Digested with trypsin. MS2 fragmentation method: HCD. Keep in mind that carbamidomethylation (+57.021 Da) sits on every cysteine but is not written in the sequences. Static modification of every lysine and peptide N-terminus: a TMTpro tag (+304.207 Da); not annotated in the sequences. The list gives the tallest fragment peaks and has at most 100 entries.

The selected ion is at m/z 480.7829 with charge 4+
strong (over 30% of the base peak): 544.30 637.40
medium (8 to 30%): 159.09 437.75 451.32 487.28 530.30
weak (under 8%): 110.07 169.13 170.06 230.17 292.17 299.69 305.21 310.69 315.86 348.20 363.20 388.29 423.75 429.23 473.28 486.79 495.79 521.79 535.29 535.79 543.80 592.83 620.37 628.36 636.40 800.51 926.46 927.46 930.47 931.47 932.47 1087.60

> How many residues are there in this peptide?
Residue count: 10.

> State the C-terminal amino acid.
K (lysine).

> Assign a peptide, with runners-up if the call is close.
HRFEVNPVWK [secure]

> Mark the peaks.
451.32 (y1); 637.40 (y2); 299.69 (b2²⁺); 437.75 (b4²⁺); 292.17 (b4³⁺); 487.28 (b5²⁺); 1087.60 (b6); 544.30 (b6²⁺); 363.20 (b6³⁺); 592.83 (b7²⁺); 620.37 (y2-NH3); 310.69 (y2-NH3²⁺); 429.23 (b4-NH3²⁺); 535.29 (b6-H2O²⁺); 535.79 (b6-NH3²⁺); 110.07 (imm. H); 159.09 (imm. W); 305.21 (intact tag)

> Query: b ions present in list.
b2, b4, b5, b6 and b7.

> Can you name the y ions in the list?
y1 and y2.

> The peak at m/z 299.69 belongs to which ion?
The ion b2²⁺ gives the peak at m/z 299.69; it corresponds to the first 2 residues (HR), charge 2+.